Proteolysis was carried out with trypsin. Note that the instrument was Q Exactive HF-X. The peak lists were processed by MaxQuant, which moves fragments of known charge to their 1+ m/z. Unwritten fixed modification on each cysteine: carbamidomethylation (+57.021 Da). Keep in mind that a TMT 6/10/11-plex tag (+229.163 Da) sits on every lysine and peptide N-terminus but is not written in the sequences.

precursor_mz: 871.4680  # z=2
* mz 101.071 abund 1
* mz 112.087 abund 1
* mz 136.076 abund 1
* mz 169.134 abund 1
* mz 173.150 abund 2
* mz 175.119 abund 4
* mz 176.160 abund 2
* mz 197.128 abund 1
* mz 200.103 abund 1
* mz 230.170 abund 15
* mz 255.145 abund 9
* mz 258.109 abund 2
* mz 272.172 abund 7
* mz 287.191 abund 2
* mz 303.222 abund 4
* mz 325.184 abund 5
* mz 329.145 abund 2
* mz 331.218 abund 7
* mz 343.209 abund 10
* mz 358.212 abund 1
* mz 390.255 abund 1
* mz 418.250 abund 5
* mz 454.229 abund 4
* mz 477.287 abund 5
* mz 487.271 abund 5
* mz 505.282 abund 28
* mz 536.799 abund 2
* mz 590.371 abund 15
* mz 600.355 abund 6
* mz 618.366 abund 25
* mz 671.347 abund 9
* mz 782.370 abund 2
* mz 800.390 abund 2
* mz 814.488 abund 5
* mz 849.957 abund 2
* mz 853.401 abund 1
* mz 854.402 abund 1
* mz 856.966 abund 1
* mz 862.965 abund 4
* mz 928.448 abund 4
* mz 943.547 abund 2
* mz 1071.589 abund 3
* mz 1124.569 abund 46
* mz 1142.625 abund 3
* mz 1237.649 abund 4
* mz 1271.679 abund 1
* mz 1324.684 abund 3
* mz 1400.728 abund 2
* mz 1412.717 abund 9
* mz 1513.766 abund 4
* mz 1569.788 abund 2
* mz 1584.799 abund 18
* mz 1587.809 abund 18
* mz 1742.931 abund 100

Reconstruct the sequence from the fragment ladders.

With a charge of 2+, the precursor at m/z 871.4680 amounts to 1740.921 Da as a neutral molecule.

Beginning at water plus a proton (19.018), read the y ions from the C-terminus:
y1 175.119: +156.101 = R
y2 272.172: +97.053 = P
y3 343.209: +71.037 = A
y ion 671.347: +328.138 = unidentified residues
y ion 800.390: +129.043 = E
y ion 928.448: +128.058 = Q
y ion 1124.569: +196.121 = a gap (could be P + V, in either order)
y ion 1237.649: +113.080 = L/I
y ion 1324.684: +87.035 = S
Intact peptide (MH+) less the final y ion: 417.24 = a gap (could be G + M, or S + T, after taking off the terminal +229.16, in either order)

b ions in order from the N-terminus, measured from a proton (1.007):
b1 331.218: +330.211 = T with the terminal +229.16
b2 418.250: +87.032 = S
b3 505.282: +87.032 = S
b4 618.366: +113.084 = L/I
b6 814.488: +196.122 = a gap (could be P + V, in either order)
b8 1071.589: +257.101 = a gap (could be A + W, or C(+57.02) + P, or E + Q, in either order)
b9 1142.625: +71.036 = A

b 1142.625 plus y 343.209 differs from the neutral mass plus two protons by 257.10 = a gap (could be A + W, or C(+57.02) + P, or E + Q, in either order)

Together the steps give TSSL<gap 196.122>QEA<gap 257.10>APR, with each open stretch written as its mass. L stands for leucine or isoleucine, which have the same mass.

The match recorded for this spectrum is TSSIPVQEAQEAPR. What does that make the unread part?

PV weighs 196.121, for the gap of 196.122.
QE weighs 257.101, for the gap of 257.10.
The whole peptide comes to 1740.921 Da, against 1740.921 measured.

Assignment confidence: 0.99
Annotated peaks:
immonium Q: 101.071
immonium R-NH3: 112.087
internal PV-CO: 169.134
y1: 175.119
internal PV: 197.128
internal AQ: 200.103
intact tag: 230.170
y2-NH3: 255.145
internal QE: 258.109
y2: 272.172
a1: 303.222
internal QEA: 329.145
b1: 331.218
y3: 343.209
a2: 390.255
b2: 418.250
internal PVQE: 454.229
a3: 477.287
b3-H2O: 487.271
b3: 505.282
a4: 590.371
b4-H2O: 600.355
b4: 618.366
y6: 671.347
y7: 800.390
b6: 814.488
y8: 928.448
b8: 1071.589
y10: 1124.569
b9: 1142.625
y11: 1237.649
y12: 1324.684